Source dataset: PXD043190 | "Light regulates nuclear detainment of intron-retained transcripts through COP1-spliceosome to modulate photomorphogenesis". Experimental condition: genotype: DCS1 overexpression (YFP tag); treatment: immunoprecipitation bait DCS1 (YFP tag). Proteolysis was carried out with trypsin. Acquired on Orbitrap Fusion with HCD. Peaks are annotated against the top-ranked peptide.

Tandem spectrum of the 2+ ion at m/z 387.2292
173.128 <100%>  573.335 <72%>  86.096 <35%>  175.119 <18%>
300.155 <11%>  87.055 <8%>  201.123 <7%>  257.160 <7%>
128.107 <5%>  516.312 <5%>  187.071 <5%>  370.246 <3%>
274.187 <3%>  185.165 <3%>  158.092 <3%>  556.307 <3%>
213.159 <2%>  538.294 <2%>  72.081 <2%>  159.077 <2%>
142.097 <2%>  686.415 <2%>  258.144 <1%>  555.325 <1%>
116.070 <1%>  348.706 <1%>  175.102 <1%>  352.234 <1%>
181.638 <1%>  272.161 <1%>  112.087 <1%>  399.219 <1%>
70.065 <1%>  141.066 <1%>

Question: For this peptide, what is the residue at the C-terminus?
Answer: Arginine, R.

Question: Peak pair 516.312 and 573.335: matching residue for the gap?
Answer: Gap 57.023: glycine (G), residue mass 57.021.

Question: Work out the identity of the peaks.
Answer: 175.119 = y1, 274.187 = y2, 516.312 = y4, 573.335 = y5, 686.415 = y6, 201.123 = b2, 258.144 = b3, 158.092 = y1-NH3, 257.160 = y2-NH3, 370.246 = y3-NH3, 555.325 = y5-H2O, 556.307 = y5-NH3, 173.128 = a2, 159.077 = internal GE-CO, 185.165 = internal LV-CO, 187.071 = internal GE, 213.159 = internal LV, 300.155 = internal LGE, 72.081 = V immonium, 86.096 = L/I immonium, 112.087 = R-NH3 immonium

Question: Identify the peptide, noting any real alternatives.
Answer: SLGELVR
Confidence in the match: high

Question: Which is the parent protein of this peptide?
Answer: Protein ILITYHIA (ILA, F4I893), residues 1976 to 1982 (other genes whose proteins hold it: 4).

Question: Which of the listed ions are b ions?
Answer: b2 and b3.

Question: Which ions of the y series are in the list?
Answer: y1, y2, y4, y5 and y6.

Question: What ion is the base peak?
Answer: m/z 173.128 is due to a2, that is, the first 2 residues (SL), charge 1+, minus CO.